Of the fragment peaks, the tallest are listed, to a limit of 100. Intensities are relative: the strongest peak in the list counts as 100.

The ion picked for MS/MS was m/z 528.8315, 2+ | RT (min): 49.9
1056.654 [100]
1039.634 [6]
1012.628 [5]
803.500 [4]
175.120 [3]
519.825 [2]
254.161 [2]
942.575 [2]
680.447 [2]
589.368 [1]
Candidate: PRTIIVTTR
Certainty: very likely, 90%
Calculated mass: 1055.6451 Da
Mass error: +3.1 ppm
Protein's organism: Homo sapiens
Precursor neutral mass: 1055.648 Da
Residues the ladder does not order: P1-R2, T3-I4, I5-V6
Fragment ions: y1 at 175.120, b2 at 254.161, prec-H2O^2 at 519.825, y5 at 589.368, b6 at 680.447, y7 at 803.500, y8-NH3 at 942.575, prec at 1056.654

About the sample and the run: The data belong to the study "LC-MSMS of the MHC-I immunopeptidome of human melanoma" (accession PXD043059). Sample organism: Homo sapiens. Note that the peptides were measured with no protease digestion. Instrument used: orbitrap.